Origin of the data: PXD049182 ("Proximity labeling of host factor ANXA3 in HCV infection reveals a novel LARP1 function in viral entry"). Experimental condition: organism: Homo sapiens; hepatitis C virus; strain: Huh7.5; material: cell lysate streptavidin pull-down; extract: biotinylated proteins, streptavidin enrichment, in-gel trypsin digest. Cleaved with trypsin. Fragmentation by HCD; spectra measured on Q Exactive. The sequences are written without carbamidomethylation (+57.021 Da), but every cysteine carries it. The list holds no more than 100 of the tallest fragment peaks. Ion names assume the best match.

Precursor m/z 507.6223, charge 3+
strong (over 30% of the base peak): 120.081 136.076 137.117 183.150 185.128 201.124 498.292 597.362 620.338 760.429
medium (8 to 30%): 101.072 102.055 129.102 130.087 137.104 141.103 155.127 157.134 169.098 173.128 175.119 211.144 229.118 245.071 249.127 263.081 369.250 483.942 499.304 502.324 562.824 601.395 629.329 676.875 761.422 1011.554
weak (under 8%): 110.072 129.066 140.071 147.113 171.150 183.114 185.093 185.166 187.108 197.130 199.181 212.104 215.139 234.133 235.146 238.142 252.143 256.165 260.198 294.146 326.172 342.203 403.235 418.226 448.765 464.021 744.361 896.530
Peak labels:
immonium Y: 136.076
y4: 498.292
y1: 185.128
y5: 597.362
y6: 760.429
y10^2+: 620.338
a2: 141.103
b2: 169.098
y11^2+: 676.875
b7: 761.422
y3: 369.250
y12^3+: 483.942
immonium E: 102.055
y9^2+: 562.824
y8: 1011.554
y2: 256.165
y7: 896.530
y7^2+: 448.765
internal-LDL: 342.203
internal-PLD: 326.172
Shortlist:
* APLDLDK[Label:13C(6)15N(2)]YVEIAR[Label:13C(6)15N(4)] (0.99)
Mods: a heavy SILAC label on K7 and a heavy SILAC label on R13 | Elemental formula: C56[13C]12H111N11[15N]6O21 | Theoretical neutral mass: 1519.8365 Da | Precursor mass error: +5.6 ppm | Backbone bonds with an ion: 12 of 12 | Order taken from the database: none